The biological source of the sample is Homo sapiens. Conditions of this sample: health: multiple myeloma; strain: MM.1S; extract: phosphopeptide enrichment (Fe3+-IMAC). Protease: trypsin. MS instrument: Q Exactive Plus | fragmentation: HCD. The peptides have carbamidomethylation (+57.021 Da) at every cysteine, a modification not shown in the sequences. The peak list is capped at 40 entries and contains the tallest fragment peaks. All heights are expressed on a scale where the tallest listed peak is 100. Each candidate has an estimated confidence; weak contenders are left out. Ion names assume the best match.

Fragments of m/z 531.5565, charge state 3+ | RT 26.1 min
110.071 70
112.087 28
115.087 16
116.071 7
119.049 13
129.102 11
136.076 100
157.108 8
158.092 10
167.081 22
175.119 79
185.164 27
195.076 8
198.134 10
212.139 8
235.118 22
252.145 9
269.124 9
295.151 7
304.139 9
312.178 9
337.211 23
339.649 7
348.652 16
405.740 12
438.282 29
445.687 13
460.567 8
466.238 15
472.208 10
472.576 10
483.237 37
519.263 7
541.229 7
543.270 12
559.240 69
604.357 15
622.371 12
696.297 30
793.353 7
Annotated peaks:
110.071: imm H
112.087: imm R-NH3
157.108: y1-H2O
158.092: y1-NH3
175.119: y1
185.164: a2
235.118: internal PH
295.151: y2-NH3
312.178: y2
339.649: y5-H2O^2
348.652: y5^2
438.282: b4-H3PO4
472.208: y3
541.229: y4-H2O
559.240: y4
696.297: y5
793.353: y6
Sequence: LVRS(+79.97)PS(+79.97)PHSCHR
Chance of being right: 99%
Modified residues: phosphorylation on S4 and phosphorylation on S6; From protein: Tumor necrosis factor alpha-induced protein 3 (TNFAIP3, P21580)